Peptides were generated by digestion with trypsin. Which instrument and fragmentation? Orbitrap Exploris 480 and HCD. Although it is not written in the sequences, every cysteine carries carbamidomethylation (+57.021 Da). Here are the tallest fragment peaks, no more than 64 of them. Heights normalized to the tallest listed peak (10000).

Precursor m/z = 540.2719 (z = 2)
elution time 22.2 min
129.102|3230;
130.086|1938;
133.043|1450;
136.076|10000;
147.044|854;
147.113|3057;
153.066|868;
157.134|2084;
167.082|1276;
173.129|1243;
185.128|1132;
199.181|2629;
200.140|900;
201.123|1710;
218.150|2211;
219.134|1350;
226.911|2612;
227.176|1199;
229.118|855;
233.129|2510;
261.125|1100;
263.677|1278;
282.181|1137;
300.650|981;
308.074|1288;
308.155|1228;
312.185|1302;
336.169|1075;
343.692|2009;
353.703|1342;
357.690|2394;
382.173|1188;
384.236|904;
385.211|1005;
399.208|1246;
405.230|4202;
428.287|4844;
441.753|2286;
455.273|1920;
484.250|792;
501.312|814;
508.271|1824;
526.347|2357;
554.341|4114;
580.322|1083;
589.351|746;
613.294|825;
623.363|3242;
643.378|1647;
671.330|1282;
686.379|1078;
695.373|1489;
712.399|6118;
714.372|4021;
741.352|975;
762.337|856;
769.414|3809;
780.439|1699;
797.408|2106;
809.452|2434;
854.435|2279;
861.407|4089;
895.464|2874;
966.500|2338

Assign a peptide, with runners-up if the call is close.
VQRAVCM[+15.9949]LS (99%)

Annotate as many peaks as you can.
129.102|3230 [n/a];
130.086|1938 [n/a];
133.043|1450 [imm(C(cam))];
136.076|10000 [n/a];
147.044|854 [n/a];
147.113|3057 [n/a];
153.066|868 [n/a];
157.134|2084 [n/a];
167.082|1276 [n/a];
173.129|1243 [n/a];
185.128|1132 [n/a];
199.181|2629 [n/a];
200.140|900 [a2];
201.123|1710 [y2-18];
218.150|2211 [n/a];
219.134|1350 [y2];
226.911|2612 [n/a];
227.176|1199 [n/a];
229.118|855 [n/a];
233.129|2510 [n/a];
261.125|1100 [n/a];
263.677|1278 [n/a];
282.181|1137 [n/a];
300.650|981 [n/a];
308.074|1288 [n/a];
308.155|1228 [n/a];
312.185|1302 [n/a];
336.169|1075 [n/a];
343.692|2009 [n/a];
353.703|1342 [n/a];
357.690|2394 [b6^2];
382.173|1188 [n/a];
384.236|904 [b3];
385.211|1005 [n/a];
399.208|1246 [n/a];
405.230|4202 [n/a];
428.287|4844 [n/a];
441.753|2286 [n/a];
455.273|1920 [b4];
484.250|792 [n/a];
501.312|814 [n/a];
508.271|1824 [parent-64^2];
526.347|2357 [a5];
554.341|4114 [b5];
580.322|1083 [n/a];
589.351|746 [n/a];
613.294|825 [n/a];
623.363|3242 [n/a];
643.378|1647 [n/a];
671.330|1282 [n/a];
686.379|1078 [a6];
695.373|1489 [n/a];
712.399|6118 [n/a];
714.372|4021 [b6];
741.352|975 [n/a];
762.337|856 [n/a];
769.414|3809 [n/a];
780.439|1699 [n/a];
797.408|2106 [b7-64];
809.452|2434 [n/a];
854.435|2279 [n/a];
861.407|4089 [b7];
895.464|2874 [n/a];
966.500|2338 [n/a]

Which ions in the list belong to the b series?
b3, b4, b5, b6 and b7.

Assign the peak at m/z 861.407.
The identity of the m/z 861.407 peak is b7: the first 7 residues (VQRAVCM), charge 1+.